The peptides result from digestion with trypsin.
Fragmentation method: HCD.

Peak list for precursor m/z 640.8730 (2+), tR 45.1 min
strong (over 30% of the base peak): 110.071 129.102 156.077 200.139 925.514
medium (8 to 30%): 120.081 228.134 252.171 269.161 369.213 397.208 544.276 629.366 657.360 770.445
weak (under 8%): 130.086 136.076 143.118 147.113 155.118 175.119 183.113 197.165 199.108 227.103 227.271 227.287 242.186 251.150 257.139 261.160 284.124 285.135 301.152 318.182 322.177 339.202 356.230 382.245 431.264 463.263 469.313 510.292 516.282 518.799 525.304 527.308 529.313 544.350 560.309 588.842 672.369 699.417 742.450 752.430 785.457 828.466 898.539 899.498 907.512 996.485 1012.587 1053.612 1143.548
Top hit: NLKPEGIFLLH
Posterior probability: 0.99
Modifications: none
Molecular formula: C61H97N15O15
Theoretical neutral mass: 1279.7289 Da
Error: +2.0 ppm
Explained intensity: 60%
Backbone bonds with an ion: 8 of 10
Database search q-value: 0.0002
Precursor neutral mass: 1279.731 Da
Peptide ends: one end was not made by the enzyme
Order taken from the database: N1-L2, G6-I7
Matched peaks: 110.07 is immonium H | 120.08 is immonium F | 156.08 is y1 | 199.11 is int(PE-CO) | 200.14 is a2 | 227.10 is int(PE) | 228.13 is b2 | 242.19 is int(LK) | 251.15 is y2-H2O | 261.16 is int(IF) | 269.16 is y2 | 284.12 is int(PEG) | 318.18 is int(GIF) | 339.20 is b3-NH3 | 356.23 is b3 | 382.25 is y3 | 397.21 is int(PEGI) | 431.26 is int(GIFL) | 463.26 is y8^2 | 518.80 is y9-NH3^2 | 527.31 is y9^2 | 529.31 is y4 | 544.28 is int(PEGIF) | 657.36 is int(PEGIFL) | 699.42 is y6 | 752.43 is b7 | 828.47 is y7 | 899.50 is b8 | 907.51 is y8-H2O | 925.51 is y8 | 1012.59 is b9 | 1053.61 is y9